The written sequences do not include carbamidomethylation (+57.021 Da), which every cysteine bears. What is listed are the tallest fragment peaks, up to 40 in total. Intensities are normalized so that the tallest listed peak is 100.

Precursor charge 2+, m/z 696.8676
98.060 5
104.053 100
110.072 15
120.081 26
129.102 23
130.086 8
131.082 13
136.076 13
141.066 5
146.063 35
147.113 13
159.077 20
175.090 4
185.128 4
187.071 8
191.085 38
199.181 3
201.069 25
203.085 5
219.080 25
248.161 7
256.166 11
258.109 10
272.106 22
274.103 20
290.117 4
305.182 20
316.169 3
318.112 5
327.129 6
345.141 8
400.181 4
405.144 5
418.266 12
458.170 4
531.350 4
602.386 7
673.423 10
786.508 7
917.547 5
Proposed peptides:
- MSADAMLAALLGTK: secure, 99%
Mods: none | Mass error: +3.9 ppm | Matched intensity: 81% | Backbone bonds with an ion: 12 of 13 | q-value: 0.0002 | Observed mass: 1391.721 Da
Identified fragments: 147.11 -> y1 +K, 248.16 -> y2 +T, 305.18 -> y3 +G, 418.27 -> y4 +L, 531.35 -> y5 +L, 602.39 -> y6 +A, 673.42 -> y7 +A, 786.51 -> y8 +L, 917.55 -> y9 +M, 219.08 -> b2 +MS, 290.12 -> b3 +A, 405.14 -> b4 +D, 129.10 -> y1-H2O, 130.09 -> y1-NH3, 201.07 -> b2-H2O, 272.11 -> b3-H2O, 458.17 -> b5-H2O, 191.09 -> a2, 131.08 -> int. SA-CO, 141.07 -> int. SA-H2O, 159.08 -> int. SA, 175.09 -> int. AM-CO, 185.13 -> int. LA, 187.07 -> int. AD, 203.09 -> int. AM, 256.17 -> int. LAA, 258.11 -> int. ADA, 274.10 -> int. SAD, 316.17 -> int. AML, 318.11 -> int. DAM, 345.14 -> int. SADA, 104.05 -> imm(M)

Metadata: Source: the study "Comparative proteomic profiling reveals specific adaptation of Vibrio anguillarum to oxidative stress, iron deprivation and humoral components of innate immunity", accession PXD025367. Sample details: organism: Vibrio anguillarum. The protein sample was treated with trypsin for digestion. Which instrument and fragmentation? Q Exactive and HCD.